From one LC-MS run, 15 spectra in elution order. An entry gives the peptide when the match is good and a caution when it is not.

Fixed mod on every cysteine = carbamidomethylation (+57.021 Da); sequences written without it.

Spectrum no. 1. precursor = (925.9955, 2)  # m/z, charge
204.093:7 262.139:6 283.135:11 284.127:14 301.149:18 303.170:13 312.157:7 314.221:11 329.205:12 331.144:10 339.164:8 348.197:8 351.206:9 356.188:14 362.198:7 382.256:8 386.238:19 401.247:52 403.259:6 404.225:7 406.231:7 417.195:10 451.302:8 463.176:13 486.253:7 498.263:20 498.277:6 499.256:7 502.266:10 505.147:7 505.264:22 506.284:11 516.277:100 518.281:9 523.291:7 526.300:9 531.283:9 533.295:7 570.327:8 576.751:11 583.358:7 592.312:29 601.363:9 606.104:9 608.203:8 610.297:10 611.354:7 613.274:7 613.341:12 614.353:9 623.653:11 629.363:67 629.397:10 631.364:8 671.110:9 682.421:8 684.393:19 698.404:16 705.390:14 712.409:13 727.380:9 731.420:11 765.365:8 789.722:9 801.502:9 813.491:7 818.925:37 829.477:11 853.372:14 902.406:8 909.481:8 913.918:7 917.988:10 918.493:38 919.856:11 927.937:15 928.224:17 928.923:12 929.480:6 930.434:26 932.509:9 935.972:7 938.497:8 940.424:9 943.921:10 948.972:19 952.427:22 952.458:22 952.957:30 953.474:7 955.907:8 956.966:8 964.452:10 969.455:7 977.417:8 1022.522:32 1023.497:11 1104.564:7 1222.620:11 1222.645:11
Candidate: SKGKDITVTSELSTTQR (confidence 0.99)
Order taken from the database: S1-K4, T7-V8, T9-E11, T15-R17
Peaks accounted for:
- b5, 516.28
- b6, 629.36
- b4, 401.25
- y9, 1022.52
- y5, 592.31
- y4, 505.26
- b5-H2O, 498.26
- int(GKD), 301.15
- y6, 705.39
- b7-H2O, 712.41
- b8, 829.48
- int(KGK), 314.22
- y11, 1222.62
- int(VTSE), 417.20
- a6, 601.36
- y3, 404.23
- b8-H2O++, 406.23
- b5-NH3, 499.26
- b6-H2O, 611.35
- y10-NH3, 1104.56

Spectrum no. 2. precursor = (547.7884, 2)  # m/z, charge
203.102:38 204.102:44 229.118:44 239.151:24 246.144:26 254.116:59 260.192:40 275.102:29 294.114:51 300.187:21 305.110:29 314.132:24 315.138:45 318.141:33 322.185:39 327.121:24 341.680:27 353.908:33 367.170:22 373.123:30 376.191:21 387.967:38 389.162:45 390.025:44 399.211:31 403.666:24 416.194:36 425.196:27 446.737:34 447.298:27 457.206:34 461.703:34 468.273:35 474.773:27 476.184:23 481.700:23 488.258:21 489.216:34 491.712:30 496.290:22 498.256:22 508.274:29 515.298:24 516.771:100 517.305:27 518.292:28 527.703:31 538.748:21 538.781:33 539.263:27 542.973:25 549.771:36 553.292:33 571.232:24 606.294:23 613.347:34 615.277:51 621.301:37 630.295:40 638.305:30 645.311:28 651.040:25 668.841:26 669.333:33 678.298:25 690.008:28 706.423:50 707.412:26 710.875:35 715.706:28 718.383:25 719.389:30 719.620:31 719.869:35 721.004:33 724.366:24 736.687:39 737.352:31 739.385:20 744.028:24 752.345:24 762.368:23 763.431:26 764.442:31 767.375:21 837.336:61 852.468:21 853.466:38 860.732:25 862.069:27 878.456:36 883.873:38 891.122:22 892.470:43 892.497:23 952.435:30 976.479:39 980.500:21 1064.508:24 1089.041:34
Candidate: TTEGPYSVLK (confidence 0.90)
Order taken from the database: P5-V8, L9-K10
Peaks accounted for:
- y6, 706.42
- b4, 389.16
- y8, 892.47
- y2, 260.19
- y9-NH3, 976.48
- b2, 203.10
- y8++, 446.74
- precursor-H2O++, 538.78
- precursor-NH3++, 539.26
- y7, 763.43
- b3-H2O, 314.13
- y9-H2O++, 488.26

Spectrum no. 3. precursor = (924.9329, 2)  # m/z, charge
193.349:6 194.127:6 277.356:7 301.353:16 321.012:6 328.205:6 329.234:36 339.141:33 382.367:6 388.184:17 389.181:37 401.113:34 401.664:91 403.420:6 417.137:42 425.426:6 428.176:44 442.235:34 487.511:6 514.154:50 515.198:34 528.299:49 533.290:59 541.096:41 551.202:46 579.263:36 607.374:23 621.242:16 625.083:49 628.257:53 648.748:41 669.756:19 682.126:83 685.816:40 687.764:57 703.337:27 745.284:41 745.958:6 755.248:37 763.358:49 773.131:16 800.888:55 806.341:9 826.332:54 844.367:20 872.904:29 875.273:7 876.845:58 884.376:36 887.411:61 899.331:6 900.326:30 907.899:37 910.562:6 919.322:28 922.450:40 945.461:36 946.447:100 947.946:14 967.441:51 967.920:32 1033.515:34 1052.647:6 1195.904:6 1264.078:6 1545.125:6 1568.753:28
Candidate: no reliable match

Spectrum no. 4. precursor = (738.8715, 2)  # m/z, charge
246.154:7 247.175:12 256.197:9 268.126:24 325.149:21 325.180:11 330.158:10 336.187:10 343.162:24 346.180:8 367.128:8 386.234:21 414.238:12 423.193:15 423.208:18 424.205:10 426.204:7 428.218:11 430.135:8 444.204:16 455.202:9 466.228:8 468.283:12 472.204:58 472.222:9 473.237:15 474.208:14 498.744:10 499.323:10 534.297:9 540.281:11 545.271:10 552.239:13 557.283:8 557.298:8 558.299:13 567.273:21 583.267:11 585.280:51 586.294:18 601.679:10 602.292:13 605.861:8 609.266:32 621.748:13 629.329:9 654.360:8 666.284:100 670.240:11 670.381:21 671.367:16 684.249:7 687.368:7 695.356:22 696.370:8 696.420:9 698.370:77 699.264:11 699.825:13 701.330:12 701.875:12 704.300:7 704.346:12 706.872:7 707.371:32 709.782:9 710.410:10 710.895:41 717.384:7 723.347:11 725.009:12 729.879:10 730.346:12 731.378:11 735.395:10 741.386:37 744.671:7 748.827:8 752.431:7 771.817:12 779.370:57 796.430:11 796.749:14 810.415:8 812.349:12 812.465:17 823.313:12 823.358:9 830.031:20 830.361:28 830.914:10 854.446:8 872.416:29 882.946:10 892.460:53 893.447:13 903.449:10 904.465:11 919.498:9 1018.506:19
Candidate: SPTGEIILGGETM(+15.99)R (confidence 0.99)
Order taken from the database: P2-G4, T12-R14
Peaks accounted for:
- y6, 666.28
- b7, 698.37
- b5, 472.20
- y7, 779.37
- y8, 892.46
- b6, 585.28
- y5, 609.27
- b4, 343.16
- b3-H2O, 268.13
- y13++, 695.36
- b6-H2O, 567.27
- a7, 670.38
- b4-H2O, 325.15
- y3, 423.21
- y4, 552.24
- y6-CH4SO, 602.29
- precursor-NH3++, 730.35
- y5-CH4SO, 545.27
- precursor-H2O++, 729.88
- precursor-CH4SO++, 706.87

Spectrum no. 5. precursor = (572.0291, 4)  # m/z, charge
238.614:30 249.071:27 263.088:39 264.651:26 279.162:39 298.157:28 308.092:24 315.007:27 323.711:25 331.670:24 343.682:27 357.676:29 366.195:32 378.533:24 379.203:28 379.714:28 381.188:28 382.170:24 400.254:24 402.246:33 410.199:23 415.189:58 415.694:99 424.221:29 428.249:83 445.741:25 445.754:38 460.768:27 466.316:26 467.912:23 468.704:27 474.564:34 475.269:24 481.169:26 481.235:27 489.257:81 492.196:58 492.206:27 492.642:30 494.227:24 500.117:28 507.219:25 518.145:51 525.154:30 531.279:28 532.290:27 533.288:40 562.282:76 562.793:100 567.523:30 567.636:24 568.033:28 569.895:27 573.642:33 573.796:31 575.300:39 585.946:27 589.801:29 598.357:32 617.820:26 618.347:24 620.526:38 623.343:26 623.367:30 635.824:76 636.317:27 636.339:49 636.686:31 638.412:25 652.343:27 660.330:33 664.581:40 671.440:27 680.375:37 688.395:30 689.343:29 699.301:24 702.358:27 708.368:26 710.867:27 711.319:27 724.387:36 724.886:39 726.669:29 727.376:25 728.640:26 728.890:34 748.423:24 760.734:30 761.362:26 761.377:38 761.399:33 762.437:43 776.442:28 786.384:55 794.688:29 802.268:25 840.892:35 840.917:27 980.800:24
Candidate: NRKDAEDWFFSKTEELNR (confidence 0.90)
Order taken from the database: N1-E6, F10-K12, L16-R18
Peaks accounted for:
- y9++, 562.28
- y10++, 635.82
- b7++, 415.19
- y12++, 786.38
- y6, 761.38
- y5, 660.33
- y3, 402.25
- precursor-H2O++++, 567.52
- b6++, 357.68
- y10+++, 424.22
- y6++, 381.19
- y4, 531.28

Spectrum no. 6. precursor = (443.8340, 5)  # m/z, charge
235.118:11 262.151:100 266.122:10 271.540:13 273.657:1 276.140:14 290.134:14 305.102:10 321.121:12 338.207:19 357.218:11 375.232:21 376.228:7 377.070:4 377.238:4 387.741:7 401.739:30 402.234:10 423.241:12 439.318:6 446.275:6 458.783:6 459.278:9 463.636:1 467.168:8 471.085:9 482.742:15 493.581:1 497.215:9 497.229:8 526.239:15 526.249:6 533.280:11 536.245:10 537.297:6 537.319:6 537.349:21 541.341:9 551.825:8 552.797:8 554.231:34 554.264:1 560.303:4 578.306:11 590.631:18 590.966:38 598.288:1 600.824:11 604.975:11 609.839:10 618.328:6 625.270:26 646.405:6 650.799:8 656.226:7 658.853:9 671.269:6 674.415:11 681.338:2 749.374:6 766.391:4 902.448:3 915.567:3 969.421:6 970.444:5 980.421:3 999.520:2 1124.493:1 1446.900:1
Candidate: IRPVAHQIWDPHFGDALSR (confidence 0.99)
Order taken from the database: I1-A5, W9-D10, H12-F13, G14-D15, S18-R19
Peaks accounted for:
- y2, 262.15
- b15+++ M+1, 590.97
- b7++, 401.74
- int(PHFGDA), 625.27
- b5, 537.35
- y3, 375.23
- b15+++, 590.63
- y3-H2O, 357.22
- b6, 674.42
- b13+++, 533.28
- int(DPHF), 497.22
- y11++, 650.80
- y6, 618.33
- y4, 446.28
- y8, 902.45
- b8, 915.57
- y9, 999.52

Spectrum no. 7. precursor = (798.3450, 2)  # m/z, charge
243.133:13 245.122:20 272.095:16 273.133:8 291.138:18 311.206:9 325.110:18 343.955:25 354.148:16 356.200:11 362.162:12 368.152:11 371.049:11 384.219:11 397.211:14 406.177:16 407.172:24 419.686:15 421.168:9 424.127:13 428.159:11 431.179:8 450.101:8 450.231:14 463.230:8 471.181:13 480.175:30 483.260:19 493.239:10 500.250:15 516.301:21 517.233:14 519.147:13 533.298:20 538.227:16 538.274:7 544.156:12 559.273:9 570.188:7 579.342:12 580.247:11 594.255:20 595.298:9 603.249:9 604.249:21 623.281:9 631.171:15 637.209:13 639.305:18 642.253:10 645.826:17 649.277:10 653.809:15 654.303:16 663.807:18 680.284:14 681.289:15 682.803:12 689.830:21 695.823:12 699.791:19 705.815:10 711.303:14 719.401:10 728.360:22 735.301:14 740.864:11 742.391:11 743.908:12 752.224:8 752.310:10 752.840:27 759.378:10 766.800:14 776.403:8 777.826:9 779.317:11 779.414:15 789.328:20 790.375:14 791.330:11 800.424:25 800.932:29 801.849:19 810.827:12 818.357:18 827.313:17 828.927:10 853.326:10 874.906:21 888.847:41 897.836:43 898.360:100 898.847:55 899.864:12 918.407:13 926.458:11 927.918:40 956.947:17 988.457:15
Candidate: no reliable match

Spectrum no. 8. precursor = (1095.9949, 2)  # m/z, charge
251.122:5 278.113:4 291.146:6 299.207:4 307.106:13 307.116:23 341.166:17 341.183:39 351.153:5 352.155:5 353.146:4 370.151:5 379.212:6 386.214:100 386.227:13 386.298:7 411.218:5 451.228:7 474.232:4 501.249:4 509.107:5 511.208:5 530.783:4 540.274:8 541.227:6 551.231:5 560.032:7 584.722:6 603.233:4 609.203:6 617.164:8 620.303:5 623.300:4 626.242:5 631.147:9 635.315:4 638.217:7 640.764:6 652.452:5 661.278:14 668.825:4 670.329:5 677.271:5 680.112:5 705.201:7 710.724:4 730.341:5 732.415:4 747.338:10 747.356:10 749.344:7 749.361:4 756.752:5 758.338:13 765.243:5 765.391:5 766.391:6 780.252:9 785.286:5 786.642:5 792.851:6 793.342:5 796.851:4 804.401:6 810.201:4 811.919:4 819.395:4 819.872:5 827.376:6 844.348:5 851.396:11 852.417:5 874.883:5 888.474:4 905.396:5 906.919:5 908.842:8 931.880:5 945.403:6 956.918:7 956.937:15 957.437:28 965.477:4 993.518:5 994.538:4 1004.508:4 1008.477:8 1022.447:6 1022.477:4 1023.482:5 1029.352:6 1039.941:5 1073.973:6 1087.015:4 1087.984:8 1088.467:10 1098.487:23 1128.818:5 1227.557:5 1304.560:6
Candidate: FMPDKQAFGYTFPCDGPGR (confidence 0.99)
Order taken from the database: P3-Q6, A7-G9, Y10-T11, P17-R19
Peaks accounted for:
- y4, 386.21
- int(PDK), 341.18
- y17++ M+1, 957.44
- y17++, 956.94
- y6, 661.28
- y7, 758.34
- b6, 747.36
- y18++, 1022.45
- a2, 251.12
- y8, 905.40
- b16++, 931.88
- b9, 1022.48
- y5, 501.25

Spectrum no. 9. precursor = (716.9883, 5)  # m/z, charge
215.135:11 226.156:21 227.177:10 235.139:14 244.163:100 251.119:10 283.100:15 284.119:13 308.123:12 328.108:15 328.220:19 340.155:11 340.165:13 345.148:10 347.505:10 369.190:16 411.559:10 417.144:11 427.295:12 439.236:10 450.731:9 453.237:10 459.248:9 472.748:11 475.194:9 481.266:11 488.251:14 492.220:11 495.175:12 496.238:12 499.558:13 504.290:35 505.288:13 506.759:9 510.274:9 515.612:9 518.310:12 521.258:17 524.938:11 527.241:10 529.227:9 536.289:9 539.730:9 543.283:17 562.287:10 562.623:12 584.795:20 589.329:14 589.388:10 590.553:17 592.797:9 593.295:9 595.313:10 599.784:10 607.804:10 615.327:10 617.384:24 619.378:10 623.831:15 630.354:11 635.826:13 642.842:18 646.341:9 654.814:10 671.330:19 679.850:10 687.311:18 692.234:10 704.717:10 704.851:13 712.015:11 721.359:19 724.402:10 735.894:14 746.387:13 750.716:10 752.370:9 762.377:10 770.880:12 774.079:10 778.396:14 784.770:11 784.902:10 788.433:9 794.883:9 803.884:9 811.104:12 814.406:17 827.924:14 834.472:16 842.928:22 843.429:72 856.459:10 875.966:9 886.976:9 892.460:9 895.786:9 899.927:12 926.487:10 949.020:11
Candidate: TRFVLTNEGPNQLTILVGSQQGPKSEPTTKDPK (confidence 0.90)
Order taken from the database: T1-V4, T6-E8, G9-N11, Q12-L13, T14-L16, S19-Q21, G22-D31, P32-K33
Peaks accounted for:
- y2, 244.16
- b4, 504.29
- b5, 617.38
- y16++, 842.93
- y2-H2O, 226.16
- int(LTI), 328.22
- y12++, 642.84
- y15+++, 543.28
- y15++, 814.41
- y4-H2O++, 235.14
- b13++, 735.89
- y16+++ M+1, 562.62
- b8++, 481.27
- b8-NH3++, 472.75
- b17++, 949.02
- y22+++, 784.77
- y16+++, 562.29
- y14-NH3++, 762.38
- b11++, 615.33
- y17+++, 595.31
- y17++, 892.46

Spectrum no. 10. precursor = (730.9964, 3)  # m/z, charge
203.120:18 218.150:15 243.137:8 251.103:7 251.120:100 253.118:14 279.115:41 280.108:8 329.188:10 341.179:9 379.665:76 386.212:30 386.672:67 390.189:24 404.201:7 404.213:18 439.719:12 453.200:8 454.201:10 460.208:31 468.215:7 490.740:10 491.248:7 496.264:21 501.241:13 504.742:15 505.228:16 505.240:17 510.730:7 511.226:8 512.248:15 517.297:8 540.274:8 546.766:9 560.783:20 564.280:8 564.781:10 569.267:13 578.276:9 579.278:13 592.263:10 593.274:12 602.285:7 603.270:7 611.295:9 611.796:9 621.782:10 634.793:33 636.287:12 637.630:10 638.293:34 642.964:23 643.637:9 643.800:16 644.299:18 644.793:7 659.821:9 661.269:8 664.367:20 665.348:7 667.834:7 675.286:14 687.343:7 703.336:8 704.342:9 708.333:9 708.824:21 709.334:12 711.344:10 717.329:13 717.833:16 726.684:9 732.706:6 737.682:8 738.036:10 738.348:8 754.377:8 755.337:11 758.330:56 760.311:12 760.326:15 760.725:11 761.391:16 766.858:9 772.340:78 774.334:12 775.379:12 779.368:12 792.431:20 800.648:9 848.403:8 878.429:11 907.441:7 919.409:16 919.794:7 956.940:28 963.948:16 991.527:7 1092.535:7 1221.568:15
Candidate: FMPDKQAFGYTFPCDGPGR (confidence 0.90)
Order taken from the database: F1-M2, P3-Y10, P17-R19
Peaks accounted for:
- y5++, 251.12
- y7++, 379.67
- y7, 758.33
- b2, 279.12
- y17+++, 638.29
- b11-H2O++, 634.79
- y4, 386.21
- y17++, 956.94
- b12-NH3++, 708.82
- b11++ M+1, 644.30
- b11++, 643.80
- b12++ M+1, 717.83
- y5, 501.24
- b12++, 717.33
- b10++, 593.27
- y3, 329.19
- b12-H2O++, 708.33
- int(PDK), 341.18
- y6, 661.27
- y8++, 453.20
- int(PDKQA), 540.27
- int(PDKQAF), 687.34

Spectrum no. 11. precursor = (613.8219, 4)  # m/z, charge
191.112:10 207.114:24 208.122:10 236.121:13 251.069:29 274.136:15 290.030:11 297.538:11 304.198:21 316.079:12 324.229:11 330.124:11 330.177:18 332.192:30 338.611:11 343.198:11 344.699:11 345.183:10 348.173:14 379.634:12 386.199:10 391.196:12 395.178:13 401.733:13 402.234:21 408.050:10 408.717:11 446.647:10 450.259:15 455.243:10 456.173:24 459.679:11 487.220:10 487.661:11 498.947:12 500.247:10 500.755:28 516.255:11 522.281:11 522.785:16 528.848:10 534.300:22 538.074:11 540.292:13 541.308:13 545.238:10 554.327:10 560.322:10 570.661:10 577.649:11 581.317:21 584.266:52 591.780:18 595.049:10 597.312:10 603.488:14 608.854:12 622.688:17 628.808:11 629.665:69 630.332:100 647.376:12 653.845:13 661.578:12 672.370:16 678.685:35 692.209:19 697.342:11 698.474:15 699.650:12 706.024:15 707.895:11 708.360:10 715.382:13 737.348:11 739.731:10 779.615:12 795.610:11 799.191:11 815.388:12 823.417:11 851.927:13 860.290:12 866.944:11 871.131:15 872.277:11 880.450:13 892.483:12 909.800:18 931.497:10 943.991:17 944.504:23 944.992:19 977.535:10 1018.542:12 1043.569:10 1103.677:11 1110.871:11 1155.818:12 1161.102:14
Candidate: unknown

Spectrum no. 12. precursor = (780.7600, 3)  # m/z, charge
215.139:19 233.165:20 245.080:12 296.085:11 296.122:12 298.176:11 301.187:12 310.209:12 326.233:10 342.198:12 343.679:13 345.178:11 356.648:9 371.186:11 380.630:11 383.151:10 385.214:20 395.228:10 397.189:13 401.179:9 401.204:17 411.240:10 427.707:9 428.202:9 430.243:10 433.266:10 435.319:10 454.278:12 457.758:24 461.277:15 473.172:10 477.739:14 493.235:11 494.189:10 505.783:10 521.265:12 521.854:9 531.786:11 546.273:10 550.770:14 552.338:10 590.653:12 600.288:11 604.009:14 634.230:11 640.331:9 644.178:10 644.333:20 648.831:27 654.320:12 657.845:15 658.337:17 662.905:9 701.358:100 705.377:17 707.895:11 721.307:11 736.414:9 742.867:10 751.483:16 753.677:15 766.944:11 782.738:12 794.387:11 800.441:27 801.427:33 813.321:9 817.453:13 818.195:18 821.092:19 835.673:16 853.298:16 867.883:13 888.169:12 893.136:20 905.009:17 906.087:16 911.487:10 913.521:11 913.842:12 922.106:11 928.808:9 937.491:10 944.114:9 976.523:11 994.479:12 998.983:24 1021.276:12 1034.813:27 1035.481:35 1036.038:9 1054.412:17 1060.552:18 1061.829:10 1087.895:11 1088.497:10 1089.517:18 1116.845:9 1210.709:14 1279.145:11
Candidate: FVLTNEGPNQLTILVGSQQGPK (confidence 0.90)
Order taken from the database: F1-T4, N5-I13, S17-Q19, G20-K22
Peaks accounted for:
- y7, 701.36
- y8, 800.44
- y6, 644.33
- b4, 461.28
- y3, 301.19
- y9, 913.52

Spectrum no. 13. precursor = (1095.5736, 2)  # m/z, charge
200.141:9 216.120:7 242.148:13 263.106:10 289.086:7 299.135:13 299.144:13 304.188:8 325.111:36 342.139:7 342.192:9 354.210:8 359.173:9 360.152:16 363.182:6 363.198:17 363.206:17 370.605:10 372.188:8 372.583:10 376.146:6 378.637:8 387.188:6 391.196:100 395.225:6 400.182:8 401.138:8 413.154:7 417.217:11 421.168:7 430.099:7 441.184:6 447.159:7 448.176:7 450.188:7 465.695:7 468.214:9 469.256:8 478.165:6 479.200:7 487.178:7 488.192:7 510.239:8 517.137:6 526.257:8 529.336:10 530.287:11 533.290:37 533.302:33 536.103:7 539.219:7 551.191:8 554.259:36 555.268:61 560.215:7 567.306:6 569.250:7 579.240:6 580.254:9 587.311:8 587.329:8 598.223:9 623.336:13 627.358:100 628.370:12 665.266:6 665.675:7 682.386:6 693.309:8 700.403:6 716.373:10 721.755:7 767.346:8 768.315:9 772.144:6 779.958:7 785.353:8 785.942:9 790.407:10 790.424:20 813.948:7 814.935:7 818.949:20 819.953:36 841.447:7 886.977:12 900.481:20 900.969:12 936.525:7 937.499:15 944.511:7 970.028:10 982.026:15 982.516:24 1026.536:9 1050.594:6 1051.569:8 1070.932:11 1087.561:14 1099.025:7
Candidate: NIYYPDFVKLFYPLNQR (confidence 0.99)
Order taken from the database: N1-I2, P5-K9, P13-L14, N15-R17
Peaks accounted for:
- y5, 627.36
- b3, 391.20
- b4, 554.26
- y14++, 900.48
- y6, 790.42
- y13++, 818.95
- a3, 363.21
- y15++, 982.03
- y7, 937.50
- y3, 417.22
- a2, 200.14
- int(YYPD), 539.22
- y8, 1050.59
- int(PDFVKL), 700.40

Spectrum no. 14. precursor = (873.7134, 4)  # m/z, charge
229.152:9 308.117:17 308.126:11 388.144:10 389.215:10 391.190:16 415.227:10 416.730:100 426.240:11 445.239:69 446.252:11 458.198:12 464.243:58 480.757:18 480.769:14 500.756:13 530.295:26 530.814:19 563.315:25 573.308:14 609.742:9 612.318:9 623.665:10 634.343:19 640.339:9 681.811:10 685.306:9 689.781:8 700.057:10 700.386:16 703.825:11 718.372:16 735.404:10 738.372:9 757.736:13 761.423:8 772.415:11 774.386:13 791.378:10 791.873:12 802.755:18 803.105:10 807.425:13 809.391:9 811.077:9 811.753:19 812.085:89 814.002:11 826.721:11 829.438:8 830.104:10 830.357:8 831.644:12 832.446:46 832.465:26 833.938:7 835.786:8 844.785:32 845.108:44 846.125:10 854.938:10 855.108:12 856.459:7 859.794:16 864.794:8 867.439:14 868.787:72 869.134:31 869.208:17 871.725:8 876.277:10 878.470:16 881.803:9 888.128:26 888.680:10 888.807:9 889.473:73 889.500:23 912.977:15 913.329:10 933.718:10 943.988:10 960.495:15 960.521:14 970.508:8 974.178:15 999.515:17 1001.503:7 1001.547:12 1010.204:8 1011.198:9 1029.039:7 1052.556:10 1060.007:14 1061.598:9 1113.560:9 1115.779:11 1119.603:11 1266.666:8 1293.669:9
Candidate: GKYVLGQFDHLAEQVSLLVDGYVAGPTAVTTSR (confidence 0.90)
Order taken from the database: G1-V19, G21-Y22, T30-R33
Peaks accounted for:
- y8++, 416.73
- y9, 889.47
- y9++, 445.24
- y4, 464.24
- y8, 832.45
- b23+++, 844.79
- y11++, 530.30
- y5, 563.32
- y6, 634.34
- b22+++, 811.75
- y10++, 480.76
- precursor-H2O++++, 869.21
- y7-NH3, 718.37
- b19+++ M+1, 700.39
- y10, 960.52
- b19+++, 700.06
- y7, 735.40
- y13++, 640.34
- b24-NH3++, 1293.67
- y15-H2O++, 738.37
- b29+++, 1010.20
- b23++, 1266.67

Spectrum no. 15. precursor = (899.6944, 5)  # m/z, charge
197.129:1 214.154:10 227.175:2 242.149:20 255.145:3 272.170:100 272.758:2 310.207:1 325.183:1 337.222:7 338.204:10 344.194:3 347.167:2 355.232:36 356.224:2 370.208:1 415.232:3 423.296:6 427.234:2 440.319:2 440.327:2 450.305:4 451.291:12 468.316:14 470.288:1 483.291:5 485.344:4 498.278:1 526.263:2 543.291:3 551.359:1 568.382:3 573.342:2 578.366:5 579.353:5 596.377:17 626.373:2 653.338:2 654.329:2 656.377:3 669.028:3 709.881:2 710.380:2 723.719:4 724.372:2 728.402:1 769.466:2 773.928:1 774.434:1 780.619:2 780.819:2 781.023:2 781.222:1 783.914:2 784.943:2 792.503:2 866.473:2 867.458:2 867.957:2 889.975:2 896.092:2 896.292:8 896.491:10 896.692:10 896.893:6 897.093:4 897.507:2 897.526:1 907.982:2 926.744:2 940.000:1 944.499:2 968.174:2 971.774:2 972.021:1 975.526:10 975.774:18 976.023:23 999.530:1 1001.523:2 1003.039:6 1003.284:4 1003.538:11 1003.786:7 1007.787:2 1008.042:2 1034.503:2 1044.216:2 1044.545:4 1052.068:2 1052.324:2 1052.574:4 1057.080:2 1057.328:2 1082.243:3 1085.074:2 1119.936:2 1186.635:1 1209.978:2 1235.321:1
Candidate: QILLQPVFAQLIQTASGKNIYYPDFVKLFYPLNQRDPR (confidence 0.90)
Order taken from the database: Q1-I2, P6-V7, F8-I12, T14-Y22, P23-V26, F29-Y30, P31-Q34, R35-D36, P37-R38
Peaks accounted for:
- y2, 272.17
- b3, 355.23
- b2, 242.15
- b5, 596.38
- b4, 468.32
- b4-NH3, 451.29
- y16++ M+1, 1003.54
- a2, 214.15
- b3-NH3, 338.20
- precursor-NH3^5 M+1, 896.49
- precursor-NH3^5 M+2, 896.69
- precursor-NH3^5, 896.29
- b3-H2O, 337.22
- precursor-NH3^5 M+3, 896.89
- y16++, 1003.04
- b5-H2O, 578.37
- b5-NH3, 579.35
- int(QLIQ), 483.29
- b4-H2O, 450.31
- y26+++ M+1, 1044.55
- y2-NH3, 255.15
- a5, 568.38
- int(PVFAQL), 656.38
- int(PVFA), 415.23
- y4, 543.29
- int(ASGK), 344.19
- y16+++, 669.03
- precursor-H2O^5, 896.09
- int(IL), 227.18
- y11++ M+1, 710.38
- y11++, 709.88
- b7, 792.50
- y5-NH3, 654.33
- y10++, 653.34
- int(PLNQRD), 724.37
- y25+++, 1001.52
- y26+++, 1044.22
- y12++ M+1, 774.43
- y12++, 773.93
- y8++, 498.28
- int(PV), 197.13

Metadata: The sample material stems from Chromera velia. Digestion was done with trypsin. Spectra from timsTOF SCP.